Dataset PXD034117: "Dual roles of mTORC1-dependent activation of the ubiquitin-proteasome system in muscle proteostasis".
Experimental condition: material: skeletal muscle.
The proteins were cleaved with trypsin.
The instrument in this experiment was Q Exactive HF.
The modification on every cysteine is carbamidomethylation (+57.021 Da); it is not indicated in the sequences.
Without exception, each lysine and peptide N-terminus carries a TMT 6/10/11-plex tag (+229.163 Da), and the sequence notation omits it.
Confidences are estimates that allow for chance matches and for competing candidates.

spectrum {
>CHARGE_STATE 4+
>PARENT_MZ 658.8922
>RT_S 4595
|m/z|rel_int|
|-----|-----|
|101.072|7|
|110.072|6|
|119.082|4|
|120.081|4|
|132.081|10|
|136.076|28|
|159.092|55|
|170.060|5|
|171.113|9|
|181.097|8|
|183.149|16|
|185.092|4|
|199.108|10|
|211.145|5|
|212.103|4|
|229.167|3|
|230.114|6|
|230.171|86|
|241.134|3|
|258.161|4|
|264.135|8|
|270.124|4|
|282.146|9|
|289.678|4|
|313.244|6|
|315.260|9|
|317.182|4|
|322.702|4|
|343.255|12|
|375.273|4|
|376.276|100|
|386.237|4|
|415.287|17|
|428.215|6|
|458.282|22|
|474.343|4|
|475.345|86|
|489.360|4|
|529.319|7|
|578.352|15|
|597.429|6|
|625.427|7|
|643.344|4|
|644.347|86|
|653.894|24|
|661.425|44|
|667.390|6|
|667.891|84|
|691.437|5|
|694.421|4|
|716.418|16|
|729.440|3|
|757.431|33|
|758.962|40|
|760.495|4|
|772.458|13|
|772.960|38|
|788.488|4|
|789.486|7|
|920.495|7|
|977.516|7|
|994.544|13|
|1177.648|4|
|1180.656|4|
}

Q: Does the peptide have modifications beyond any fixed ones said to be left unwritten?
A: No, nothing to report.

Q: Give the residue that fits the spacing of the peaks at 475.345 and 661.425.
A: The gap is 186.080, which matches tryptophan (W), residue mass 186.079.

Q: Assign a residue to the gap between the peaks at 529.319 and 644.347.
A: A gap of 115.028 fits aspartate (D), residue mass 115.027.

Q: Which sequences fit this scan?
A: IDADIYGKPIPTTQWVK
Match confidence: very strong

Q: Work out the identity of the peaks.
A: 376.276 y1; 475.345 y2; 230.171 cleaved tag; 644.347 b4; 667.891 b8++; 159.092 imm. W; 661.425 y3; 772.960 b10++; 757.431 b5; 136.076 imm. Y; 458.282 b2; 415.287 GK internal; 183.149 PI-CO internal; 716.418 b9++; 578.352 YGK internal; 772.458 y4-NH3; 343.255 b1; 199.108 PT internal; 171.113 PT-CO internal; 315.260 a1; 181.097 PT-H2O internal; 789.486 y4; 977.516 b7; 920.495 b6; 529.319 b3; 625.427 GKPI internal; 101.072 imm. Q; 428.215 PTTQ internal; 230.114 TQ internal; 211.145 PI internal; 691.437 IYGK internal; 322.702 y3-NH3++; 212.103 TQ-H2O internal; 729.440 a5

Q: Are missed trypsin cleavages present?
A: None.

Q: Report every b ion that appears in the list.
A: b1, b2, b3, b4, b5, b6, b7, b8, b9 and b10.

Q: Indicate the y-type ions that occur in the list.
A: y1, y2, y3 and y4.